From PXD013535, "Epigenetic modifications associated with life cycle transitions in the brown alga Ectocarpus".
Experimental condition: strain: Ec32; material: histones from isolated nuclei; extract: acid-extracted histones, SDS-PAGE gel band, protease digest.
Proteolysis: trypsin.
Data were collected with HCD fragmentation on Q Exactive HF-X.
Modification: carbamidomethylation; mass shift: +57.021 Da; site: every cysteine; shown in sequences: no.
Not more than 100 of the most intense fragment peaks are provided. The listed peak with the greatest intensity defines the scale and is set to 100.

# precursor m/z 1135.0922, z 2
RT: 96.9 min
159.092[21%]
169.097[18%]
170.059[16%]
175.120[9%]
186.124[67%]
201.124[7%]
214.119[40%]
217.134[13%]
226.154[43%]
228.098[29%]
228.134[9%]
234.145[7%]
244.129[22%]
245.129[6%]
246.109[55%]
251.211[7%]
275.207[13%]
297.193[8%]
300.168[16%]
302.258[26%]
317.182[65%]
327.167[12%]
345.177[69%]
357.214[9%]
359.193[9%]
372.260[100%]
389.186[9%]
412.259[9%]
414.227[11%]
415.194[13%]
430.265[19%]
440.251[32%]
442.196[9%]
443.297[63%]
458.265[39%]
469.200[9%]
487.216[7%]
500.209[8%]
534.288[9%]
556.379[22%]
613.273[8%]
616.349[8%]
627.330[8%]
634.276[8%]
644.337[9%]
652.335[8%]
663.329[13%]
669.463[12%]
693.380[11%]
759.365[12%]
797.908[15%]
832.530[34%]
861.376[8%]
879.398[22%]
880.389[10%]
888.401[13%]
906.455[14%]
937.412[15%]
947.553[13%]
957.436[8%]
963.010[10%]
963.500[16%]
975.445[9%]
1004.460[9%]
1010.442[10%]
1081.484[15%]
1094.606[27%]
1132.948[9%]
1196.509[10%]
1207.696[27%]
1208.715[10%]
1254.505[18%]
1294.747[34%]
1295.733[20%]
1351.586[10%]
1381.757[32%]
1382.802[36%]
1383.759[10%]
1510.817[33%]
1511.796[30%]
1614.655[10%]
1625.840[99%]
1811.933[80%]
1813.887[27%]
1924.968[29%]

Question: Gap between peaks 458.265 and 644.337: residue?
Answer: They sit 186.072 apart, and that matches tryptophan (W) (residue mass 186.079).

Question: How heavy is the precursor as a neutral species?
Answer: The calculation (m/z − 1.00728) × 2 returns 2268.170 Da.

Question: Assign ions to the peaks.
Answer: 275.207 = y2 +KK | 372.260 = y3 +P | 443.297 = y4 +A | 556.379 = y5 +L | 669.463 = y6 +L | 832.530 = y7 +Y | 947.553 = y8 +D | 1094.606 = y9 +F | 1207.696 = y10 +L | 1294.747 = y11 +S | 1381.757 = y12 +S | 1510.817 = y13 +E | 1625.840 = y14 +D | 1811.933 = y15 +W | 906.455 = y15 2+ | 1924.968 = y16 +L | 963.010 = y16 2+ | 246.109 = b3 +TSG | 345.177 = b4 +V | 458.265 = b5 +L | 644.337 = b6 +W | 759.365 = b7 +D | 888.401 = b8 +E | 975.445 = b9 +S | 228.098 = b3-H2O | 327.167 = b4-H2O | 440.251 = b5-H2O | 957.436 = b9-H2O | 317.182 = a4 | 430.265 = a5 | 616.349 = a6 | 169.097 = internal AP | 201.124 = internal SL | 226.154 = internal PK | 244.129 = internal SGV | 297.193 = internal APK | 300.168 = internal LW | 357.214 = internal SGVL | 415.194 = internal LWD | 159.092 = immonium W

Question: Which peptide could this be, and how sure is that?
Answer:
* TSGVLWDESSLFDYLLAPKK (0.99)

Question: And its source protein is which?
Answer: Cytochrome c (CYC, D7FT78), residues 54 to 73.